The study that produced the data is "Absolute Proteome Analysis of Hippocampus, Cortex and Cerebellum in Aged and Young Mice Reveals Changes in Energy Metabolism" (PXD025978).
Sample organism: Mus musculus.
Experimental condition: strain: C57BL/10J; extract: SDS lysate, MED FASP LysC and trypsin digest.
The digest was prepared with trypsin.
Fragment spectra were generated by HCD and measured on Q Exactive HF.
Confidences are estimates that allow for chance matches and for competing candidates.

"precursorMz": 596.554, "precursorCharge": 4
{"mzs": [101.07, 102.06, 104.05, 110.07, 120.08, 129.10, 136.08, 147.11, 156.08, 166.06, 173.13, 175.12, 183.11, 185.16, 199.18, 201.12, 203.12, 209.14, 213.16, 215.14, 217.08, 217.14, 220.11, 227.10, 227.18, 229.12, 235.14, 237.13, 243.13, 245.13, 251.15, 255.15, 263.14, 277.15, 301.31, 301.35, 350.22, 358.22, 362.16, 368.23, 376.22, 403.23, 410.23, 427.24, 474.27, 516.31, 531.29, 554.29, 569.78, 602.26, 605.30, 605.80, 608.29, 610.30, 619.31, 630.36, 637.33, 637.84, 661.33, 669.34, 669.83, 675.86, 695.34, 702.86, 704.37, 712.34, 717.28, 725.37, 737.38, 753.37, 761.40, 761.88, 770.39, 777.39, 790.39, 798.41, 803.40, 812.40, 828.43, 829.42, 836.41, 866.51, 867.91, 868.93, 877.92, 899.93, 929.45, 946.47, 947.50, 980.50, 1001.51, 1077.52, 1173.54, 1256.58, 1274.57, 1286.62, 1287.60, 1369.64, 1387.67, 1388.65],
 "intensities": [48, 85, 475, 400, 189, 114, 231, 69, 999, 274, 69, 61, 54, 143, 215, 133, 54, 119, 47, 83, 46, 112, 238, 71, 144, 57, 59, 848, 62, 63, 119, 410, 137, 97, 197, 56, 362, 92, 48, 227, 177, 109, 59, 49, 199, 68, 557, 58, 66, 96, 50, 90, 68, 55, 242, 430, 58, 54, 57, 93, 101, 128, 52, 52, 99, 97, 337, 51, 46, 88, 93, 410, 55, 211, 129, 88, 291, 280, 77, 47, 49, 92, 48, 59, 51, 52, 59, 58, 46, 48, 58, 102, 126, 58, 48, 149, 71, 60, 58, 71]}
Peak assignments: 156.08 -> y_1 +H, 255.15 -> y_2 +V, 368.23 -> y_3 +L, 531.29 -> y_4 +Y, 630.36 -> y_5 +V, 761.40 -> y_6 +M, 237.13 -> b_2 +VH, 350.22 -> b_3 +L, 610.30 -> b_11-NH3(2+), 803.40 -> b_15-NH3(2+), 209.14 -> a_2, 376.22 -> internal-VYL, 102.06 -> imm(E), 104.05 -> imm(M), 110.07 -> imm(H), 136.08 -> imm(Y)
First choice: VHLTENGLRTDIGDTMVYLVH
Assignment confidence: fairly high
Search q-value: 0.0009 | Protein match: Leucine--tRNA ligase, cytoplasmic (Lars1, Q8BMJ2) | Protein positions: 1158-1178 | Order not fixed by the main ion series: V1-H2, T4-T15